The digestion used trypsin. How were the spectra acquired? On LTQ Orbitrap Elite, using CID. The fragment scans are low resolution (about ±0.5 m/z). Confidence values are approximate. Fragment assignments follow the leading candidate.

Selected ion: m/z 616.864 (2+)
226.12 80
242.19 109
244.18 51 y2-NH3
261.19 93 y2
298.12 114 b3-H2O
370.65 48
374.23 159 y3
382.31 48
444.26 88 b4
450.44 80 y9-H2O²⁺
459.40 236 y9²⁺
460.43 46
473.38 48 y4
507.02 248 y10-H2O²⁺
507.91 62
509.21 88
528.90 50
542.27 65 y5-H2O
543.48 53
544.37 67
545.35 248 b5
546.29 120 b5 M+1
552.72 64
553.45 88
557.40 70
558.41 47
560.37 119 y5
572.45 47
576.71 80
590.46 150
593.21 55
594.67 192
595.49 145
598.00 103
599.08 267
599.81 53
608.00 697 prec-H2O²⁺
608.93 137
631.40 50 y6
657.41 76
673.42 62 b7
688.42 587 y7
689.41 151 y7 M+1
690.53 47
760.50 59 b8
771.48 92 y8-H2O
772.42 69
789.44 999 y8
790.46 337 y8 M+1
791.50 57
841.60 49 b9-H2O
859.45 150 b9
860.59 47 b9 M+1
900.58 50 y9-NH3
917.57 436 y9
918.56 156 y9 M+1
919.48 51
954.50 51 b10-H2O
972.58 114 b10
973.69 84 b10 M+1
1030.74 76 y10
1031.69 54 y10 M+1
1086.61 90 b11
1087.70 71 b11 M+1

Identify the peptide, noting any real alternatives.
TTIKTGASVLNK
Posterior probability: 99%